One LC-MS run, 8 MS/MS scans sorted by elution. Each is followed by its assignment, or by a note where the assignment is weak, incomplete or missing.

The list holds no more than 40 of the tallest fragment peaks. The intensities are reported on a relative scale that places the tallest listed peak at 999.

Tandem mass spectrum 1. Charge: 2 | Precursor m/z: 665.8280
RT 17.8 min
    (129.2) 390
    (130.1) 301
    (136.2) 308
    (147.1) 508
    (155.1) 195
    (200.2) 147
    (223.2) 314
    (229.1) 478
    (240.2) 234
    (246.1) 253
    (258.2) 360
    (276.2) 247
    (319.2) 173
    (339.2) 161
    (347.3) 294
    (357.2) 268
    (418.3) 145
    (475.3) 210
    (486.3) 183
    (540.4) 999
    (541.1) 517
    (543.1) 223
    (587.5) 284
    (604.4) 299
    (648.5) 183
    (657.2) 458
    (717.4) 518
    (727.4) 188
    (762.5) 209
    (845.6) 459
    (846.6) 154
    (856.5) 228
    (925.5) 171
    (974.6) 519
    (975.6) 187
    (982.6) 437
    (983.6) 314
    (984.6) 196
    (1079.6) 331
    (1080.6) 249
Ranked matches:
1) [Formyl]-EAQEKLEQAEK, 85%
Mods: formylation on the N-terminus
Formula: C55H91N15O23
Intensity explained: 54%
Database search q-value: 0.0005
Taxon: Homo sapiens
Observed mass: 1329.641 Da
Marked peaks: 129.2 = y(1)-H2O | 147.1 = y(1) | 229.1 = b(2) | 258.2 = y(2)-H2O | 276.2 = y(2) | 339.2 = b(3)-H2O | 347.3 = y(3) | 357.2 = b(3) | 475.3 = y(4) | 486.3 = b(4) | 587.5 = y(10)++ | 604.4 = y(5) | 657.2 = prec-H2O++ | 717.4 = y(6) | 727.4 = b(6) | 845.6 = y(7) | 846.6 = y(7) isotope | 856.5 = b(7) | 974.6 = y(8) | 975.6 = y(8) isotope | 984.6 = b(8)

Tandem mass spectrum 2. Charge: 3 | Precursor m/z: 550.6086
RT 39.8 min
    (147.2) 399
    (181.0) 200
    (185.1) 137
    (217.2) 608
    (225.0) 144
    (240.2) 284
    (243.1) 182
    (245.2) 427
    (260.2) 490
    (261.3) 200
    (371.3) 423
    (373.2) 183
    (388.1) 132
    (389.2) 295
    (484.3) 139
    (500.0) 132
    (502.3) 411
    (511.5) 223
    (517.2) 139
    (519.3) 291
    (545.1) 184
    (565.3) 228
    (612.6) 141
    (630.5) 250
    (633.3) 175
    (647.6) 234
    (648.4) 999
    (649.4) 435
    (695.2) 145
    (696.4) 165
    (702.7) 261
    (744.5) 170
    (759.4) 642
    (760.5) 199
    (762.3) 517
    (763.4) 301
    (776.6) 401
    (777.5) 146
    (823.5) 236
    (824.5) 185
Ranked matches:
1) DEEKM[Oxidation]ELQEIQLK selected as M+1, 75%
2) DEEKM[Oxidation]ELQ[Deamidated]EIQLK, 5%
3) DEEKM[Oxidation]EIQ[Deamidated]EIQLK, 5%
Observed mass: 1648.804 Da (M+1 peak)
Marked peaks (first sequence): 147.2 = y(1) | 217.2 = a(2) | 245.2 = b(2) | 260.2 = y(2) | 484.3 = b(4)-H2O | 502.3 = b(4) | 630.5 = y(5)

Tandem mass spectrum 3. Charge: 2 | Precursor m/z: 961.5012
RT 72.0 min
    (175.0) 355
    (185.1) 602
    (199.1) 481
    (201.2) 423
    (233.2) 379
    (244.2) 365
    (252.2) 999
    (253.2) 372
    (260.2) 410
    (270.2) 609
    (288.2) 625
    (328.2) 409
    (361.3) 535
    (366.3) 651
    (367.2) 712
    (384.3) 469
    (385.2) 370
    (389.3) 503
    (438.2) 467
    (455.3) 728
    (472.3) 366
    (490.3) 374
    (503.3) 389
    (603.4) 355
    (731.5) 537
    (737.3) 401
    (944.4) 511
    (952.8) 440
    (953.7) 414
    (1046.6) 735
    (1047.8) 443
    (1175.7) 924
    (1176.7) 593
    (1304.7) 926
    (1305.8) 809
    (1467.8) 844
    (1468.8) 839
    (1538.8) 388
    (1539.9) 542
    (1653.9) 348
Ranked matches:
1) [Formyl]-IKNAYEESLDQLETLK, 55%
2) IK[Formyl]NAYEESLDQLETLK, 30%
Observed mass: 1920.988 Da
Marked peaks (first sequence): 252.2 = b(2)-H2O | 260.2 = y(2) | 270.2 = b(2) | 361.3 = y(3) | 366.3 = b(3)-H2O | 367.2 = b(3)-NH3 | 384.3 = b(3) | 455.3 = b(4) | 490.3 = y(4) | 603.4 = y(5) | 731.5 = y(6) | 952.8 = prec-H2O++ | 1046.6 = y(9) | 1175.7 = y(10) | 1176.7 = y(10) isotope | 1304.7 = y(11) | 1305.8 = y(11) isotope | 1467.8 = y(12) | 1468.8 = y(12) isotope | 1538.8 = y(13)

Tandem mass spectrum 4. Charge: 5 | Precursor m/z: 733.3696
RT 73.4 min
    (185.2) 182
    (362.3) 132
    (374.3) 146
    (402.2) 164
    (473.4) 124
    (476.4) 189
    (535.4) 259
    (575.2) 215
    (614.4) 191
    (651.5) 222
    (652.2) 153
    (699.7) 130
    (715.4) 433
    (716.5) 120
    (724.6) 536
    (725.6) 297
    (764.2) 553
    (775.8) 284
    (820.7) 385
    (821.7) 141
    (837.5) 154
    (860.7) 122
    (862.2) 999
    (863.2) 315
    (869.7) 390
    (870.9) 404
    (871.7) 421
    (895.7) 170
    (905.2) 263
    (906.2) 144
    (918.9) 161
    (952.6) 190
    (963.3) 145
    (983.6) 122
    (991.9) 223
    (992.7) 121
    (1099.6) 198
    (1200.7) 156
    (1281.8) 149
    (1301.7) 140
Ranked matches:
1) LGQHVPTLHPTSEELTIAGMTFTTFDLGGHVQAR selected as M+1, 50%
Observed mass: 3661.812 Da (M+1 peak)
Marked peaks: 374.3 = y(3) | 473.4 = y(4) | 535.4 = b(5) | 614.4 = b(6)-H2O | 651.5 = y(12)++ | 699.7 = b(13)++ | 715.4 = b(7)-H2O | 724.6 = y(7) | 725.6 = y(7) isotope | 764.2 = b(14)++ | 775.8 = y(14)++ | 820.7 = b(15)++ | 837.5 = y(8) | 869.7 = y(16)++ | 870.9 = b(16)++ | 905.2 = y(17)++ | 952.6 = y(9) | 963.3 = b(18)++ | 983.6 = b(9) | 991.9 = b(19)++ | 1099.6 = y(10) | 1200.7 = y(11) | 1301.7 = y(12)

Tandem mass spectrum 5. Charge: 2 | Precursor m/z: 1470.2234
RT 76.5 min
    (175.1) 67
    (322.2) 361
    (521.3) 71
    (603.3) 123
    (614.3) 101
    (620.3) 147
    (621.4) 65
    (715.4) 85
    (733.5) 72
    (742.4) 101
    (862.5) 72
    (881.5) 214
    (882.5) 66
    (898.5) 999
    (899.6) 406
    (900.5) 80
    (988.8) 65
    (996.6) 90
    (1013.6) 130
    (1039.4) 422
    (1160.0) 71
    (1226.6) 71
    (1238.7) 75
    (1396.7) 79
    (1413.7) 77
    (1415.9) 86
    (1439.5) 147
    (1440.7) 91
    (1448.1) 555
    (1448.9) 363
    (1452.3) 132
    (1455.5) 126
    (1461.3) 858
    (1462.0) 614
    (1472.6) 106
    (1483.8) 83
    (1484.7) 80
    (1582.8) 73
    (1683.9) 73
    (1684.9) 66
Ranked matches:
1) ASFTNVIETQFTVSGLTEDQRYEFR selected as M+1, 98%
Mods: none
Formula: C130H196N34O44
Intensity explained: 56%
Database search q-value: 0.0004
Taxon: Homo sapiens
Observed mass: 2938.432 Da (M+1 peak)
Marked peaks: 175.1 = y(1) | 322.2 = y(2) | 521.3 = b(5) | 603.3 = b(6)-NH3 | 614.3 = y(4) | 620.3 = b(6) | 621.4 = b(6) isotope | 715.4 = b(7)-H2O | 733.5 = b(7) | 862.5 = b(8) | 881.5 = y(6)-NH3 | 882.5 = y(6)-NH3 isotope | 898.5 = y(6) | 899.6 = y(6) isotope | 988.8 = y(16)++ | 996.6 = y(7)-NH3 | 1013.6 = y(7) | 1039.4 = y(17)++ | 1160.0 = y(19)++ | 1226.6 = y(9)-NH3 | 1238.7 = b(11) | 1396.7 = y(11)-NH3 | 1413.7 = y(11) | 1483.8 = y(12)-NH3 | 1484.7 = y(12)-NH3 isotope | 1683.9 = y(14)-NH3 | 1684.9 = y(14)-NH3 isotope

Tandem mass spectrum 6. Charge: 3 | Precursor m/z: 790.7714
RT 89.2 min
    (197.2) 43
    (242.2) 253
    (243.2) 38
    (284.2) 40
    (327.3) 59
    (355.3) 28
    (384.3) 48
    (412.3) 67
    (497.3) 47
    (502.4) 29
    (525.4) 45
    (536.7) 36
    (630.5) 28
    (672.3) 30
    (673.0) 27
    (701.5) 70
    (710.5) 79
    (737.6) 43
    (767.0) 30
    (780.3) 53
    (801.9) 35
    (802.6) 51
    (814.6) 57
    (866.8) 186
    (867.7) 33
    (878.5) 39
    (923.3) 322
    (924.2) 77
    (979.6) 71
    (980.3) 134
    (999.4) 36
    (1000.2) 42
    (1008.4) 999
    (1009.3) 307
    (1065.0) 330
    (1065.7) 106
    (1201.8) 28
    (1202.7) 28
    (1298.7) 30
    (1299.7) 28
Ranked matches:
1) AGLLGLLEEMR[Deamidated]DEKLAQLITR, 35%
2) AGLLGLLEEMR[Deamidated]DEKLAQIITR, 30%
3) AGLLGLLEEMRDEKLAQLITR selected as M+1, 10%
Observed mass: 2369.292 Da
Marked peaks (first sequence): 242.2 = b(3) | 327.3 = a(4) | 355.3 = b(4) | 412.3 = b(5) | 497.3 = a(6) | 502.4 = y(4) | 525.4 = b(6) | 630.5 = y(5) | 701.5 = y(6) | 802.6 = y(13)++ | 814.6 = y(7) | 866.8 = y(14)++ | 878.5 = b(9)-H2O | 923.3 = y(15)++ | 980.3 = y(16)++ | 1008.4 = y(17)++ | 1065.0 = y(18)++ | 1299.7 = b(12)

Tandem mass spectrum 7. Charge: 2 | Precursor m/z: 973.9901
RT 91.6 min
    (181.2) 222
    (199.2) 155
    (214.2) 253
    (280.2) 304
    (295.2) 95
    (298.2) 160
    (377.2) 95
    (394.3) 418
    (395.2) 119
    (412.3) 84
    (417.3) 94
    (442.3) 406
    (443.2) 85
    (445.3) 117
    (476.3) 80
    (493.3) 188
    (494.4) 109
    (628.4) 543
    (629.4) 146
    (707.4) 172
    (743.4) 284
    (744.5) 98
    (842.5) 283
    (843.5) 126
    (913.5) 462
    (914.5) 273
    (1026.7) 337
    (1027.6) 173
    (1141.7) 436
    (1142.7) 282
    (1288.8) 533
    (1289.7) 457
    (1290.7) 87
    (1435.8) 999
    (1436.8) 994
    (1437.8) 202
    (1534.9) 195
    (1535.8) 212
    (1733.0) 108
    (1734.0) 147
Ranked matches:
1) VNPTVFFDIAVDGEPLGR selected as M+1, 75%
Observed mass: 1945.966 Da (M+1 peak)
Marked peaks: 214.2 = b(2) | 394.3 = b(4)-H2O | 412.3 = b(4) | 442.3 = y(4) | 443.2 = y(4) isotope | 493.3 = b(5)-H2O | 628.4 = y(6) | 629.4 = y(6) isotope | 743.4 = y(7) | 744.5 = y(7) isotope | 842.5 = y(8) | 843.5 = y(8) isotope | 913.5 = y(9) | 914.5 = y(9) isotope | 1026.7 = y(10) | 1027.6 = y(10) isotope | 1141.7 = y(11) | 1142.7 = y(11) isotope | 1288.8 = y(12) | 1289.7 = y(12) isotope | 1435.8 = y(13) | 1436.8 = y(13) isotope | 1534.9 = y(14) | 1535.8 = y(14) isotope | 1733.0 = y(16)

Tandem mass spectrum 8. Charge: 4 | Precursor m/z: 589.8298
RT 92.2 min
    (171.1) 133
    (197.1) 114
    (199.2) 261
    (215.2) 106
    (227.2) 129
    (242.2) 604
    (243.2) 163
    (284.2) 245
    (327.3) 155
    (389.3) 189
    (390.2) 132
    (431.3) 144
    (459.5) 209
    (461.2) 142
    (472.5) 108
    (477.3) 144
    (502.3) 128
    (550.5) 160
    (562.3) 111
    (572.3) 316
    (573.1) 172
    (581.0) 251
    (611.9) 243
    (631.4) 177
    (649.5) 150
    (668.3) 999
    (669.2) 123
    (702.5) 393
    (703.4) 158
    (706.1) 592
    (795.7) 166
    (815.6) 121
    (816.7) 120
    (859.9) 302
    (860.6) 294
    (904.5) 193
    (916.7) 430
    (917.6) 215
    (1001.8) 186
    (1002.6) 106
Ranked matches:
1) AGLLGLLEEMRDDKLAQ[Deamidated]LITR, 98%
Mods: deamidation on Q17
Formula: C102H178N28O33S
Intensity explained: 52%
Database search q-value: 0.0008
Taxon: Homo sapiens
Observed mass: 2355.290 Da
Marked peaks: 242.2 = b(3) | 327.3 = a(4) | 389.3 = y(3) | 472.5 = y(8)++ | 502.3 = y(4) | 631.4 = y(5) | 668.3 = y(17)+++ | 702.5 = y(6) | 703.4 = y(6) isotope | 706.1 = y(18)+++ | 795.7 = y(13)++ | 815.6 = y(7) | 859.9 = y(14)++ | 916.7 = y(15)++ | 1001.8 = y(17)++

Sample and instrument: organism=Homo sapiens. Sample details: material: skeletal muscle biopsy; clinical group: healthy (no neuromuscular disorder); extract: whole tissue protein lysate, tryptic digest. Protease: trypsin. The peptide ions were fragmented by HCD; the mass spectrometer was Orbitrap Fusion Lumos. Fragment m/z values are accurate only to about 0.5.